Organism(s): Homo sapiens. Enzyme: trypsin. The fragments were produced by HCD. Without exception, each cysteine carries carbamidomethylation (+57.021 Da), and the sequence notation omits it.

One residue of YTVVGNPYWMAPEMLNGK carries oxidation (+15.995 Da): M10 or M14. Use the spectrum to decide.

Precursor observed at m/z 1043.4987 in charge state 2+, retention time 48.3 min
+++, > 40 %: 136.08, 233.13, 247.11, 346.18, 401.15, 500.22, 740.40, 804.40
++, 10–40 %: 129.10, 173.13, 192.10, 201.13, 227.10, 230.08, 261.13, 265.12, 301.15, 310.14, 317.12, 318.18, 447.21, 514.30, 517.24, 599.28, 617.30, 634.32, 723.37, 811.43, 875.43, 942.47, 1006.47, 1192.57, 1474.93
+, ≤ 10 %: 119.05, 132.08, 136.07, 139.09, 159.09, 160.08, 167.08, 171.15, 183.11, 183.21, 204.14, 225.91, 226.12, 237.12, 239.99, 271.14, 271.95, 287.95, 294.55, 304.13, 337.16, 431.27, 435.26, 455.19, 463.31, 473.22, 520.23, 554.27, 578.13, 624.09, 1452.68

The fragment evidence, y7 at 804.40 and y8 at 875.43, agrees with M14 but not with M10. The peptide is YTVVGNPYWMAPEM[+15.9949]LNGK; the site is M14.

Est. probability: 0.99
Annotation: {"204.14": "y2", "318.18": "y3", "431.27": "y4", "804.40": "y7", "875.43": "y8", "1006.47": "y9", "1192.57": "y10", "1452.68": "y12", "265.12": "b2", "634.32": "b6", "129.10": "y1-H2O", "301.15": "y3-NH3", "514.30": "y5-CH4SO", "740.40": "y7-CH4SO", "811.43": "y8-CH4SO", "247.11": "b2-H2O", "346.18": "b3-H2O", "617.30": "b6-NH3", "237.12": "a2", "173.13": "internal TV-CO", "183.11": "internal TV-H2O", "201.13": "internal TV", "227.10": "internal PE", "233.13": "internal PY-CO", "261.13": "internal PY", "271.14": "internal VGN", "447.21": "internal PYW", "136.08": "Imm-Y", "159.09": "Imm-W"}